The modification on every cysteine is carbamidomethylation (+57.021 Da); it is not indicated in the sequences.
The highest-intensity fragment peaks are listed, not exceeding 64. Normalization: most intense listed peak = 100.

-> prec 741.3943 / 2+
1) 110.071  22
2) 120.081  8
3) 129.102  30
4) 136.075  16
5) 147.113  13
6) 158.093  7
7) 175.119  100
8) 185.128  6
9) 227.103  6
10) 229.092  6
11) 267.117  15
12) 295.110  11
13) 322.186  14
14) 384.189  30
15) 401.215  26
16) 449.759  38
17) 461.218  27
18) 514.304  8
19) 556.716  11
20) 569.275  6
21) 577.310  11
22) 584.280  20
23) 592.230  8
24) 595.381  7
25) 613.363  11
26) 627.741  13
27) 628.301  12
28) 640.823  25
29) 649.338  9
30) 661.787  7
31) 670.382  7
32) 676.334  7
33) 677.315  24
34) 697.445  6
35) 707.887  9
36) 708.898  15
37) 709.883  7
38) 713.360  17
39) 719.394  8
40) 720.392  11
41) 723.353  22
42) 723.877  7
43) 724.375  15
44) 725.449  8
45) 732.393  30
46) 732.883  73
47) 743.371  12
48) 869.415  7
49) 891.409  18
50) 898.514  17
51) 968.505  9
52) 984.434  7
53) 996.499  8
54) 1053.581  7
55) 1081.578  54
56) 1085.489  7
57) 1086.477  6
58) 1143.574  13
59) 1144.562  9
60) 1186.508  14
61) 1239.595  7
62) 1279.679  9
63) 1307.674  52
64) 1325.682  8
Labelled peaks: {"175.119": "y1 +R", "401.215": "y3 +PE", "514.304": "y4 +I", "613.363": "y5 +V", "898.514": "y7 +RE", "449.759": "y7 2+", "649.338": "y10 2+ +HFD", "185.128": "b2 +LA", "322.186": "b3 +H", "584.280": "b5 +FD", "869.415": "b7 +RE", "968.505": "b8 +V", "1081.578": "b9 +I", "1307.674": "b11 +PE", "158.093": "y1-NH3", "384.189": "y3-NH3", "996.499": "y8-NH3", "1143.574": "y9-NH3", "1279.679": "y10-H2O", "640.823": "y10-NH3 2+", "676.334": "y11-NH3 2+", "723.353": "b6-NH3", "1053.581": "a9", "732.393": "precursor-H2O 2+", "732.883": "precursor-NH3 2+", "227.103": "int PE", "110.071": "immonium H", "120.081": "immonium F"}
Top candidate: LAHFDREVIPER
How sure: confident, 99%
Precursor mass error: -3.1 ppm
Intensity explained: 61%
Cleavages seen: 7 of 11
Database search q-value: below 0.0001
Order not shown by the fragments: L1-A2, F4-D5, R6-E7, P10-E11

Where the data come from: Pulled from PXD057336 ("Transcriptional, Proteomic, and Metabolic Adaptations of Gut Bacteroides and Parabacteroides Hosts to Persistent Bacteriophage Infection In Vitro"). Digestion of the proteins employed trypsin. The fragmentation method was HCD, and the measurements were made on Orbitrap Exploris 480.